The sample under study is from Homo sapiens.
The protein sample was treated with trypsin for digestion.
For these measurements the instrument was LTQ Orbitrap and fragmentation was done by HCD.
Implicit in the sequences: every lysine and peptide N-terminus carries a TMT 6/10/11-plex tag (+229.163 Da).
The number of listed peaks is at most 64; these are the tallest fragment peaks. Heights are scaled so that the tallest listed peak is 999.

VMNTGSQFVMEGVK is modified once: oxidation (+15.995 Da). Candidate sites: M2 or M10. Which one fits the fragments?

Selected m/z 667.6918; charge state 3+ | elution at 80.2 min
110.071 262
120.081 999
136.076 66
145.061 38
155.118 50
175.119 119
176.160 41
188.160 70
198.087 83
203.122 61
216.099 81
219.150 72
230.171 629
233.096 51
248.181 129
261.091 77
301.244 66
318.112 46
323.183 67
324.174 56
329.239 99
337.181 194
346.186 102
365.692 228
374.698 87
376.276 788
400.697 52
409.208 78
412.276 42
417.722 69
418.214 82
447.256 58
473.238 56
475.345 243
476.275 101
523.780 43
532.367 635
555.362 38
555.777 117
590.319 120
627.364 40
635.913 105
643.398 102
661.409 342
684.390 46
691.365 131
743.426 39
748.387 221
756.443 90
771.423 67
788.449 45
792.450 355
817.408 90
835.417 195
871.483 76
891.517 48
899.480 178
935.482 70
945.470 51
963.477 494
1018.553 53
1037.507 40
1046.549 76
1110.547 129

Localization to M2 is in line with b5 at 748.387, y5 at 792.450 and b7 at 963.477; localization to M10 is not. The site turns out to be M2: VM[Oxidation]NTGSQFVMEGVK.

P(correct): 99%
Labelled peaks: 376.276 y1 | 475.345 y2 | 532.367 y3 | 661.409 y4 | 792.450 y5 | 891.517 y6 | 329.239 b1 | 476.275 b2 | 590.319 b3 | 691.365 b4 | 748.387 b5 | 835.417 b6 | 963.477 b7 | 1110.547 b8 | 643.398 y4-H2O | 412.276 b2-CH4SO | 627.364 b4-CH4SO | 684.390 b5-CH4SO | 771.423 b6-CH4SO | 817.408 b6-H2O | 899.480 b7-CH4SO | 945.470 b7-H2O | 1046.549 b8-CH4SO | 301.244 a1 | 935.482 a7 | 145.061 GS internal | 198.087 NT-H2O internal | 216.099 NT internal | 233.096 ME-CO internal | 261.091 ME internal | 318.112 MEG internal | 120.081 imm(F) | 230.171 cleaved tag